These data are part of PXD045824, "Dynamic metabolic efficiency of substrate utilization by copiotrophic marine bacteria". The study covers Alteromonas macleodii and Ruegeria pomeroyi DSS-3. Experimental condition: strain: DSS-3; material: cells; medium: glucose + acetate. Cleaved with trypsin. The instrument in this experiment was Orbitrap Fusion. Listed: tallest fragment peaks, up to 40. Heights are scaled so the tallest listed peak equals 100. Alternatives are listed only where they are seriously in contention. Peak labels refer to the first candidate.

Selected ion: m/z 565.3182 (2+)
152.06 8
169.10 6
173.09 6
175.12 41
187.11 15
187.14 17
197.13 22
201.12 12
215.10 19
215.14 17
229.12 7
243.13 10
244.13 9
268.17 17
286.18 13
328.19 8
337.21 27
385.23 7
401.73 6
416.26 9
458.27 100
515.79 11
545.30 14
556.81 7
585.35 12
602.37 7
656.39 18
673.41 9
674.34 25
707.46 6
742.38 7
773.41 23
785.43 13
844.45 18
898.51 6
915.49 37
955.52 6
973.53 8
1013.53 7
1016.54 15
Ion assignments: 173.09 [int TA]; 175.12 [y1+]; 187.14 [a2+]; 197.13 [b2-H2O+]; 201.12 [int VE-CO]; 215.14 [b2+]; 229.12 [int VE]; 244.13 [int TAA]; 268.17 [b3-H2O+]; 286.18 [b3+]; 416.26 [y4+]; 545.30 [y5+]; 674.34 [y6+]; 773.41 [y7+]; 844.45 [y8+]; 915.49 [y9+]; 1016.54 [y10+]
Top hit: ITAAVEEAVAR
How sure: fairly high, 90%
Elemental formula: C48H84N14O17; From protein: DUF1638 domain-containing protein (SPO2162, Q5LRG6); Location: 64-74; Taxon: Ruegeria pomeroyi; Precursor neutral mass: 1128.622 Da